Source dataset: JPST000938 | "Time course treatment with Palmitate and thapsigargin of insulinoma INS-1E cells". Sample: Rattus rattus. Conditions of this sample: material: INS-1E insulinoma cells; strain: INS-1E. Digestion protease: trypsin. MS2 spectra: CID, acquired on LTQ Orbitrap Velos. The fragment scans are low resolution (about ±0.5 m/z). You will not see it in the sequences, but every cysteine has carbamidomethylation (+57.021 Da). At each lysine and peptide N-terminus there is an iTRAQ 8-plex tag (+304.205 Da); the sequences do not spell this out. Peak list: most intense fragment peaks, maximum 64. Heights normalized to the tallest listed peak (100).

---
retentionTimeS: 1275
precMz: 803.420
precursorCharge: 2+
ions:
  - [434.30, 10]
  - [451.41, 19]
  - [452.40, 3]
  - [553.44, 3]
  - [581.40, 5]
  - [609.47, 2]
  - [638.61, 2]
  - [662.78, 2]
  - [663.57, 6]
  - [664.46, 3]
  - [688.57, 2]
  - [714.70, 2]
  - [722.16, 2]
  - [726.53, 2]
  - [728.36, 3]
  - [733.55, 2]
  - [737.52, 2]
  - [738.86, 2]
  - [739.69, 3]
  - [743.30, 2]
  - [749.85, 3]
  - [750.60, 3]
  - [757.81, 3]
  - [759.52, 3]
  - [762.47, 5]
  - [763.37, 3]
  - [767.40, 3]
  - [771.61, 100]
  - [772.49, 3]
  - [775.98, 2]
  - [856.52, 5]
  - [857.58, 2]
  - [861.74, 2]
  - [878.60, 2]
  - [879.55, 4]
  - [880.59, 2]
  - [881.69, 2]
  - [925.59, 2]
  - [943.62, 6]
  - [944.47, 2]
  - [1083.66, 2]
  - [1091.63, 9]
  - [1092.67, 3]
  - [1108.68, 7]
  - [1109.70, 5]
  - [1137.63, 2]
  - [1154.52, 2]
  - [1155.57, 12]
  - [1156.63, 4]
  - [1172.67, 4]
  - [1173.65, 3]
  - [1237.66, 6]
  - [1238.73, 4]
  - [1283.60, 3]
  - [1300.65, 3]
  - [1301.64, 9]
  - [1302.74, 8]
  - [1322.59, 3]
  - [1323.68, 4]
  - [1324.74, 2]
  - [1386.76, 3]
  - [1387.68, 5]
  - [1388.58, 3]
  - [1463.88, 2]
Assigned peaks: b1 at 434.30; y1 at 451.41; y1 isotope at 452.40; a2 at 553.44; b2 at 581.40; y3 at 663.57; b3 at 728.36; y4 at 750.60; b4 at 856.52; b4 isotope at 857.58; b5 at 943.62; b5 isotope at 944.47; b7-H2O at 1137.63; b7 at 1155.57; b7 isotope at 1156.63; y7 at 1172.67; y7 isotope at 1173.65
Top hit: EFM[+15.9949]QSPDK - very high, 99%
PTMs: oxidation on M3
Molecular formula: C56[13C]14H112N16[15N]2O22S
Cleavages seen: 6 of 7
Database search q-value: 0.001
Protein: Proton-activated chloride channel (Pacc1, Q66H28)
Observed mass: 1604.825 Da